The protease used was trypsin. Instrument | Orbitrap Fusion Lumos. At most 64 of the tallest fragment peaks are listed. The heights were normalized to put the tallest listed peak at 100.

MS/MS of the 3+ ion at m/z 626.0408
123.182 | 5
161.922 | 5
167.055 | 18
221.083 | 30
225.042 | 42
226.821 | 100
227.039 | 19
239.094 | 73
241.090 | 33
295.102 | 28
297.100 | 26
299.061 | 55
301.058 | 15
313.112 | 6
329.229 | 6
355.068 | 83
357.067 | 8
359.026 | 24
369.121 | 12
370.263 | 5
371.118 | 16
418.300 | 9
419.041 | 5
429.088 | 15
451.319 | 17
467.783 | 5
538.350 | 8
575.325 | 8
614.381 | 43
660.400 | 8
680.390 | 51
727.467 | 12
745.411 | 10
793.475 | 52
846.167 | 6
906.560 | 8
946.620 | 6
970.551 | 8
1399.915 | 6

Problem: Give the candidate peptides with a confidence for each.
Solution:
1) (+304.21)-IFDIINELYK(+304.21) (confidence 0.99)

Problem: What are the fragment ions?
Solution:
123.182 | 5 unassigned
161.922 | 5 unassigned
167.055 | 18 unassigned
221.083 | 30 unassigned
225.042 | 42 unassigned
226.821 | 100 unassigned
227.039 | 19 unassigned
239.094 | 73 unassigned
241.090 | 33 unassigned
295.102 | 28 unassigned
297.100 | 26 unassigned
299.061 | 55 unassigned
301.058 | 15 unassigned
313.112 | 6 unassigned
329.229 | 6 unassigned
355.068 | 83 unassigned
357.067 | 8 unassigned
359.026 | 24 unassigned
369.121 | 12 unassigned
370.263 | 5 unassigned
371.118 | 16 unassigned
418.300 | 9 b1
419.041 | 5 unassigned
429.088 | 15 unassigned
451.319 | 17 y1
467.783 | 5 unassigned
538.350 | 8 unassigned
575.325 | 8 unassigned
614.381 | 43 y2
660.400 | 8 unassigned
680.390 | 51 b3
727.467 | 12 y3
745.411 | 10 unassigned
793.475 | 52 b4
846.167 | 6 unassigned
906.560 | 8 b5
946.620 | 6 unassigned
970.551 | 8 y5
1399.915 | 6 unassigned

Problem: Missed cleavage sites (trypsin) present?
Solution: No missed cleavages.

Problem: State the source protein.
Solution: ABC transporter substrate binding protein (Bd3413, Q6MHX1), residues 153 to 162.